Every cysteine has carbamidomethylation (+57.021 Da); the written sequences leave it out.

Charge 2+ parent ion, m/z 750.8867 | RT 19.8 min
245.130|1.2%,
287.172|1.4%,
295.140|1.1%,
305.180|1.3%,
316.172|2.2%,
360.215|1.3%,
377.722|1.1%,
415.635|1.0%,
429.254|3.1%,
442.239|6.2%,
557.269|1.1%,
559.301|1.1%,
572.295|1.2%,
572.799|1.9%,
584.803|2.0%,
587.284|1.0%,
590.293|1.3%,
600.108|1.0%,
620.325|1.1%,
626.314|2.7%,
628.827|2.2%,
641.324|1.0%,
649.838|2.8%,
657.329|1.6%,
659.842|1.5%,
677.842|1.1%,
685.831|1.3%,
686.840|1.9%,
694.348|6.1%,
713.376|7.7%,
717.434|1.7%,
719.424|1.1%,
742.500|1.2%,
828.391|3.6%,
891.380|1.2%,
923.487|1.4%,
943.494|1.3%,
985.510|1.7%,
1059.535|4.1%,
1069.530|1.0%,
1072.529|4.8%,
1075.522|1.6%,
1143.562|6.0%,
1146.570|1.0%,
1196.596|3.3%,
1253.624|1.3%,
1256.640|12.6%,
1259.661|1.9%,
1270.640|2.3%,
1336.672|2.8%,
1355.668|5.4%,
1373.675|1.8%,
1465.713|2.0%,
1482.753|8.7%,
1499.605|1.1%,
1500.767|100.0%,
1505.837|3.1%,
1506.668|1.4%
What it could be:
1) IMIAMLDRDHTGK | very high
Mods: none
Mass error: -0.0 ppm
Backbone bonds with an ion: 10 of 12
Protein match: Grancalcin (GCA, P28676)
Species: Homo sapiens
Precursor neutral mass: 1499.759 Da
Order taken from the database: M5-L6, T11-G12
Peak assignments:
1500.767 prec
1256.640 y11
713.376 y6
442.239 y4
694.348 y12^2
1143.562 y10
1072.529 y9
1059.535 b9
828.391 y7
1196.596 b10
429.254 b4
1336.672 b12-H2O
316.172 int. MIA
628.827 y11^2
923.487 y8-H2O
287.172 y3-H2O
305.180 y3
685.831 y12-NH3^2
590.293 b10-NH3^2
245.130 b2
557.269 y5
677.842 b12^2

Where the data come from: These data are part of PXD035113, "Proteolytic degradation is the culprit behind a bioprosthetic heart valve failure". Material from Homo sapiens was analysed. The peptides come from proteins digested with trypsin. These spectra were measured on maXis.